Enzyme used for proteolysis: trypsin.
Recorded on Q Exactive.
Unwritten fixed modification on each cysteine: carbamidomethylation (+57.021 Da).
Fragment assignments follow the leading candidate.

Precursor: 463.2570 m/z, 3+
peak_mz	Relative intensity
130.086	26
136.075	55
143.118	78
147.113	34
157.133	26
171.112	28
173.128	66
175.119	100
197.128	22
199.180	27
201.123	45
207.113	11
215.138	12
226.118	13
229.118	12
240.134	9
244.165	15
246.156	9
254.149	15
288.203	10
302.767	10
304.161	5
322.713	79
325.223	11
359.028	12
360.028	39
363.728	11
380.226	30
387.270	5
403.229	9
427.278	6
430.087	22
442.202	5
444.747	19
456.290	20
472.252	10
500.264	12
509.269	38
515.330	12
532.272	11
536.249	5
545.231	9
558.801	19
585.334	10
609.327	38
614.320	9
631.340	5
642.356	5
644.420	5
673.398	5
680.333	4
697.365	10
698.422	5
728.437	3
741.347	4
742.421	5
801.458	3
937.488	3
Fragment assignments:
  143.12 a(2)
  171.11 b(2)
  173.13 internal TV-28
  175.12 y(1)
  197.13 internal LT-18
  201.12 internal TV
  215.14 internal LT
  229.12 internal VE
  244.17 a(3)
  254.15 b(3)-18
  322.71 y(5)^2
  380.23 y(6)^2
  427.28 y(3)-17
  444.75 y(7)^2
  509.27 y(8)^2
  558.80 y(9)^2
  609.33 y(10)^2
  644.42 y(5)
  742.42 y(6)-17
ID: GLTVEQ(deam)DTVLRR
Confidence in the match: 99%
Alternative assignments: none in contention
Elemental formula: C58H102N18O21
Calculated mass: 1386.7467 Da
Error: +1.8 ppm
Residues the ladder does not order: G1-L2, T8-R11